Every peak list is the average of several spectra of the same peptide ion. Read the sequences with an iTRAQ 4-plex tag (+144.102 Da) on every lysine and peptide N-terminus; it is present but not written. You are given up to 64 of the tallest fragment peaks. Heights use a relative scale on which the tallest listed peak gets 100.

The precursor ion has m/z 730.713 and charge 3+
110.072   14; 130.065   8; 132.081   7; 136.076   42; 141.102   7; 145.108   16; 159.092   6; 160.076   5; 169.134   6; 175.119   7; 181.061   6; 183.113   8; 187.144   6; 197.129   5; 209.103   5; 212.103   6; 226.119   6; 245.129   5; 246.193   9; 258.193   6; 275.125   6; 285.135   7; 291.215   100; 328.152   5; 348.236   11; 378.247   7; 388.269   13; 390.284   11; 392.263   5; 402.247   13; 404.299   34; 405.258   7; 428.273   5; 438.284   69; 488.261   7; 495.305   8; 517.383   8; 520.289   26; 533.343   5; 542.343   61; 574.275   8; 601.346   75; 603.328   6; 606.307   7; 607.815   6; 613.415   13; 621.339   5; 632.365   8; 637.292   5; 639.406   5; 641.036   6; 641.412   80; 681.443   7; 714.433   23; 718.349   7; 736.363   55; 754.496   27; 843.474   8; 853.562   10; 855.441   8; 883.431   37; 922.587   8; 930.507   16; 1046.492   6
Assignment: LFDTDFYTISEIYFK
Estimated confidence: 99%
Calculated mass: 2189.1176 Da
Peak labels: 291.22 = y1, 601.35 = y3, 438.28 = y2, 736.36 = b5, 136.08 = Y immonium, 883.43 = b6, 520.29 = b3, 714.43 = y4, 930.51 = y6, 145.11 = intact tag, 843.47 = y5, 855.44 = a6, 718.35 = b5-H2O, 405.26 = b2, 1046.49 = b7, 603.33 = b4-H2O, 258.19 = b1, 621.34 = b4

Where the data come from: The sample is from Plasmodium falciparum. Fragmented using HCD.